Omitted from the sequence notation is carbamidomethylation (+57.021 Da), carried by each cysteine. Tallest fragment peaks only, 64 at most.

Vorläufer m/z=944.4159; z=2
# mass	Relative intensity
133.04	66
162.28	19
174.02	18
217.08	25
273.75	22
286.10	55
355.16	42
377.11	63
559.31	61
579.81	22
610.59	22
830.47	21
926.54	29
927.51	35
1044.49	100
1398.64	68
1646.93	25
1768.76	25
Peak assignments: 559.31: y5, 1044.49: y10, 1398.64: y13 +PQE, 217.08: b2 +SE, 377.11: b3 +C, 355.16: int(PQE), 133.04: immonium C(cam)
Peptide candidates:
  SECLPQEPASDDPESVK (confidence 90%)
Mass error: -1.7 ppm
Bonds covered: 5 of 16
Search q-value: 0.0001
Source protein: FAS-associated factor 2 (FAF2, A0A671Z3C9)
Protein positions: 347-363
Precursor neutral mass: 1886.817 Da

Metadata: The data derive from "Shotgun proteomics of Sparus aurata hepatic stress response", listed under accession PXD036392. Sample source (organism): Sparus aurata. Recorded for this sample: material: liver; trial: net handling; time: 45 days. Proteins were cut into peptides with trypsin. Recorded on Q Exactive.